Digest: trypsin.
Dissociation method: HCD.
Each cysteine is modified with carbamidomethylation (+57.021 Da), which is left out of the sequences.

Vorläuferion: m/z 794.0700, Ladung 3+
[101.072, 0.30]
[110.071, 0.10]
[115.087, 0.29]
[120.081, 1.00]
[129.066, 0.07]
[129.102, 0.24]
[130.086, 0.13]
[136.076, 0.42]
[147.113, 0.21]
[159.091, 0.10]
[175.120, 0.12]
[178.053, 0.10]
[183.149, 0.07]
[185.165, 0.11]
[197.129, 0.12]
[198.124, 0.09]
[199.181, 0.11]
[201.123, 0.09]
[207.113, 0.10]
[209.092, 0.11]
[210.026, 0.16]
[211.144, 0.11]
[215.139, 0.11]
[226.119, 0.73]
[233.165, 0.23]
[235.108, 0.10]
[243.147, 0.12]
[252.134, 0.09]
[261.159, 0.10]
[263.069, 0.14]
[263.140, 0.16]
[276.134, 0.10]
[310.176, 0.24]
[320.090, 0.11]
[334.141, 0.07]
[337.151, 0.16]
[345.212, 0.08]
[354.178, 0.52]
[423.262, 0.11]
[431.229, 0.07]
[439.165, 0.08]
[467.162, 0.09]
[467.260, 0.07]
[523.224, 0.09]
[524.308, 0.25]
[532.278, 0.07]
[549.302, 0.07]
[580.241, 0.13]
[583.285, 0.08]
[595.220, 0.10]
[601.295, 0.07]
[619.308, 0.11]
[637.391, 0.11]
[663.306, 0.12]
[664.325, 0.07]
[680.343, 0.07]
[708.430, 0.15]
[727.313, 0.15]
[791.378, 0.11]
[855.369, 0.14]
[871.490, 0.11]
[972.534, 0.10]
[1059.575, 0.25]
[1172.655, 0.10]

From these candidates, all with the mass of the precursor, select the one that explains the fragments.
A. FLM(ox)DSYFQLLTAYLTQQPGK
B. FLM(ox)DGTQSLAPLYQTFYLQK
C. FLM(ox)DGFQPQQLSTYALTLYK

C fits best. Matched ions (b and y): 3 for A, 4 for B and 15 for C.

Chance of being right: 99%
Marked peaks: 147.113 y1, 310.176 y2, 423.262 y3, 524.308 y4, 637.391 y5, 708.430 y6, 871.490 y7, 972.534 y8, 1059.575 y9, 1172.655 y10, 261.159 b2, 523.224 b4, 580.241 b5, 727.313 b6, 855.369 b7, 129.102 y1-H2O, 130.086 y1-NH3, 243.147 b2-H2O, 791.378 b7-CH4SO, 233.165 a2, 197.129 internal-LT-H2O, 198.124 internal-QP-CO, 201.123 internal-LS, 207.113 internal-YA-CO, 215.139 internal-LT, 226.119 internal-QP, 235.108 internal-YA, 263.069 internal-M(ox)D, 276.134 internal-FQ, 320.090 internal-M(ox)DG, 354.178 internal-QPQ, 467.162 internal-M(ox)DGF, 467.260 internal-PQQL, 101.072 immonium Q, 120.081 immonium F, 136.076 immonium Y